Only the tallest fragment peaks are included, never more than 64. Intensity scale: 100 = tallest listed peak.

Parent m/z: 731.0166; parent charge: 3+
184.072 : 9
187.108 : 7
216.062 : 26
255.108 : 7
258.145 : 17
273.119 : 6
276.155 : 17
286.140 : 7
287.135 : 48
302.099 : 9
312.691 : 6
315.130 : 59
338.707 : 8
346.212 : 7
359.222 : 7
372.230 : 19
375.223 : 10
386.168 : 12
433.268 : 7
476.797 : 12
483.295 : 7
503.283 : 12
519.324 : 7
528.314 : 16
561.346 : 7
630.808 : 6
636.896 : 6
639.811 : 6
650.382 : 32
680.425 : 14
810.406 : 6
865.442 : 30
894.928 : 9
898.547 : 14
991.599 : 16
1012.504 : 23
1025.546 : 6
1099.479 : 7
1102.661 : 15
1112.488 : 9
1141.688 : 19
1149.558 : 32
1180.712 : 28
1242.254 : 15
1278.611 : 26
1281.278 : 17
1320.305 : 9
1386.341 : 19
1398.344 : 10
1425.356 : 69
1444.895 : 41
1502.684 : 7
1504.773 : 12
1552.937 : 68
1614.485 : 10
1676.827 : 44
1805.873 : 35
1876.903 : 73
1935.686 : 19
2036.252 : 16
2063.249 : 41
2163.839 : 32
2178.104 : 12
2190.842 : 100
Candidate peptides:
1) [Carbamyl]-GDVAEGDLIEHFSQFGAVEK (probable)
Molecular formula: C96H143N25O34; Mass error: +2.3 ppm; Bonds covered: 13 of 19; Source protein: Heterogeneous nuclear ribonucleoprotein A0 (Hnrnpa0, A0ABK0LU98); Position in protein: 107-126; Protein's organism: Rattus norvegicus; Neutral mass: 2190.028 Da
Peak identities: 216.062 b2, 258.145 y2-H2O, 276.155 y2, 286.140 internal DVA, 287.135 a3, 302.099 internal EGD, 315.130 b3, 375.223 y3, 386.168 b4, 503.283 y5, 630.808 y11-H2O++, 639.811 y11++, 810.406 y14++, 865.442 y8, 894.928 y16-NH3++, 1012.504 y9, 1149.558 y10, 1278.611 y11, 1504.773 y13, 1676.827 y15, 1805.873 y16, 1876.903 y17

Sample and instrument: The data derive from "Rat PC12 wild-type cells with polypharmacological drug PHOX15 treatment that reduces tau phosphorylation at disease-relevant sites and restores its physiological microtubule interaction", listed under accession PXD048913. The biological source of the sample is Rattus norvegicus. For digestion, trypsin was used. What were the spectra measured on? Q Exactive.